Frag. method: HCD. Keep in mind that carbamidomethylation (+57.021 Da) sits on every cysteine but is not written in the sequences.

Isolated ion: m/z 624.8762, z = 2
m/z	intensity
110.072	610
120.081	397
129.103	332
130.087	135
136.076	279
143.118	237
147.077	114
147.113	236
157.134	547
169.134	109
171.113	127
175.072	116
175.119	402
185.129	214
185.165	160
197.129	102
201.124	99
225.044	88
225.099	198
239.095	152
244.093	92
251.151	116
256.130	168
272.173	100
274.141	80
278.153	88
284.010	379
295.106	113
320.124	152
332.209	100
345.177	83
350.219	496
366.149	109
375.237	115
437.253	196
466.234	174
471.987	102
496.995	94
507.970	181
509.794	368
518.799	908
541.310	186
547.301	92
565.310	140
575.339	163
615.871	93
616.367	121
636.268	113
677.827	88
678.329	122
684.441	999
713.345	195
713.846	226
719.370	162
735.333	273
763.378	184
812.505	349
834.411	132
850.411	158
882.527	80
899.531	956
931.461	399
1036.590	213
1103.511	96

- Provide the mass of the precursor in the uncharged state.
  It comes to 1247.738 Da, via (m/z − 1.00728) × 2.

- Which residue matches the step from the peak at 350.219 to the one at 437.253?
  That is a gap of 87.034, so it matches serine (S) (residue mass 87.032).

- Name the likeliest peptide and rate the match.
  VLHSQPIVSIR
Chance of being right: 0.99

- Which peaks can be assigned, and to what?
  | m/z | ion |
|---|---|
| 684.441 | y6 |
| 899.531 | y8 |
| 518.799 | y9++ |
| 110.072 | immonium H |
| 350.219 | b3 |
| 175.119 | y1 |
| 509.794 | y9-H2O++ |
| 812.505 | y7 |
| 1036.590 | y9 |
| 225.099 | internal HS |
| 437.253 | b4 |
| 575.339 | y10++ |
| 185.165 | a2 |
| 565.310 | b5 |
| 616.367 | parent-NH3++ |
| 251.151 | internal LH |
| 375.237 | y3 |
| 332.209 | b3-H2O |
| 201.124 | internal SI |
| 615.871 | parent-H2O++ |
| 547.301 | b5-H2O |